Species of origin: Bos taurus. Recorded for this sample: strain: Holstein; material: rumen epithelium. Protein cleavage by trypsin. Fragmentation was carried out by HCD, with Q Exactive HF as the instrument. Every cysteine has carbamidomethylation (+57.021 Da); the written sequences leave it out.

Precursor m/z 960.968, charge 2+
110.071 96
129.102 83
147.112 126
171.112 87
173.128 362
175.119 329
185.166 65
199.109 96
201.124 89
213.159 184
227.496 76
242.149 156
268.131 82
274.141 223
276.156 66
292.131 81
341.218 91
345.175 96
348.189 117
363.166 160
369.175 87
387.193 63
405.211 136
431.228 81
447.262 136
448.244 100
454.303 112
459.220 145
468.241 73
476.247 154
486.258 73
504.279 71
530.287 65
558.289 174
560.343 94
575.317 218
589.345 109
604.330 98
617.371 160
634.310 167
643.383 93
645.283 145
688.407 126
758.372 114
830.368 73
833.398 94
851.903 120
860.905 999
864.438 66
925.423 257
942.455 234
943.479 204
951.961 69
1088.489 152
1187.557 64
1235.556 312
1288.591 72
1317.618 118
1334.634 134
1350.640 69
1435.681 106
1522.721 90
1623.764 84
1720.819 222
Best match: SIPTSTVFYPSDGVATEK with a sodium ion in place of a proton (+21.982 Da) (unlocalised) 90%
From protein: Transketolase (TKT, A7Z014)
Species: Bos taurus
Assignments:
110.071 96 unassigned
129.102 83 y1-H2O
147.112 126 y1
171.112 87 int VA
173.128 362 a2
175.119 329 unassigned
185.166 65 unassigned
199.109 96 int PT
201.124 89 b2
213.159 184 unassigned
227.496 76 unassigned
242.149 156 unassigned
268.131 82 unassigned
274.141 223 unassigned
276.156 66 y2
292.131 81 unassigned
341.218 91 unassigned
345.175 96 unassigned
348.189 117 unassigned
363.166 160 unassigned
369.175 87 unassigned
387.193 63 unassigned
405.211 136 unassigned
431.228 81 unassigned
447.262 136 unassigned
448.244 100 y4
454.303 112 unassigned
459.220 145 unassigned
468.241 73 b5-H2O
476.247 154 unassigned
486.258 73 b5
504.279 71 unassigned
530.287 65 y5-NH3
558.289 174 unassigned
560.343 94 unassigned
575.317 218 unassigned
589.345 109 unassigned
604.330 98 y6
617.371 160 unassigned
634.310 167 unassigned
643.383 93 unassigned
645.283 145 unassigned
688.407 126 unassigned
758.372 114 unassigned
830.368 73 unassigned
833.398 94 unassigned
851.903 120 y16-H2O^2+
860.905 999 y16^2+
864.438 66 unassigned
925.423 257 y9
942.455 234 unassigned
943.479 204 unassigned
951.961 69 precursor-H2O^2+
1088.489 152 y10
1187.557 64 unassigned
1235.556 312 y11
1288.591 72 unassigned
1317.618 118 b12
1334.634 134 y12
1350.640 69 unassigned
1435.681 106 y13
1522.721 90 y14
1623.764 84 y15
1720.819 222 y16